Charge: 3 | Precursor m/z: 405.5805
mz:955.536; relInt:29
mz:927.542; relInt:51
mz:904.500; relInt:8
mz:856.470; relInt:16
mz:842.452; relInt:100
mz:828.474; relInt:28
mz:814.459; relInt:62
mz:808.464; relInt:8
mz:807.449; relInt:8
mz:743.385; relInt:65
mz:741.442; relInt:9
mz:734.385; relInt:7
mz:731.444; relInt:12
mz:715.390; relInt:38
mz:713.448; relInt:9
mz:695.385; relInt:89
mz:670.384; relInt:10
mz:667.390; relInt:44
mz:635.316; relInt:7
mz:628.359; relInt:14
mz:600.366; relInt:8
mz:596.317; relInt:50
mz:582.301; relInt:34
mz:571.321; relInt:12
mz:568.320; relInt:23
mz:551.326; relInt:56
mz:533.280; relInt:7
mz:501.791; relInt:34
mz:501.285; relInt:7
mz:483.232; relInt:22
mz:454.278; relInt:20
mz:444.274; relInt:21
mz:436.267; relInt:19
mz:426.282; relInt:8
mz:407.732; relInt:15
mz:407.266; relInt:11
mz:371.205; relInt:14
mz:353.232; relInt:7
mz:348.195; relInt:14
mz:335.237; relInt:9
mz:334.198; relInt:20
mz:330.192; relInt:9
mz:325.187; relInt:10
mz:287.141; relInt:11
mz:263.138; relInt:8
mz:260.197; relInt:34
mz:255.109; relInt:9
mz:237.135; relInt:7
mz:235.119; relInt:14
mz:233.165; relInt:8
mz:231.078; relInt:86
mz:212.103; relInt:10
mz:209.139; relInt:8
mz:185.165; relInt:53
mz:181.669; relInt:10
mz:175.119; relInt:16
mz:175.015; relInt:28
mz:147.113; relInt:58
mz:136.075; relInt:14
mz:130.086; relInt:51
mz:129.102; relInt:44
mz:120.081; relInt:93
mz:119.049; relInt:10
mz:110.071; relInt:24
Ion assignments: y1 = 147.113 | y2 = 260.197 | y3 = 407.266 | y6 = 731.444 | y7++ = 444.274 | y8++ = 501.791 | y9++ = 551.326 | b6 = 695.385 | b6++ = 348.195 | b7 = 808.464 | b8 = 955.536 | y1-H2O = 129.102 | y1-NH3 = 130.086 | a2 = 185.165 | a6 = 667.390 | a8 = 927.542 | int(PNL) = 325.187 | int(VDR) = 371.205 | int(DRPN) = 483.232 | imm(F) = 120.081
Peptide call: IVDRPNLFIK
Match confidence: high, 99%
Alternatives: none
PTMs: none; Chemical formula: C57H95N15O14; Precursor error: +1.1 ppm; Intensity explained: 46%; Cleavages seen: 8 of 9; Source protein: Transaldolase (tal, P9WG33); Neutral mass: 1213.720 Da

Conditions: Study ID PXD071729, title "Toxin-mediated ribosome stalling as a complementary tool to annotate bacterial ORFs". Sample origin: Mycobacterium tuberculosis H37Rv. Enzyme: trypsin. Data were collected on Orbitrap Eclipse.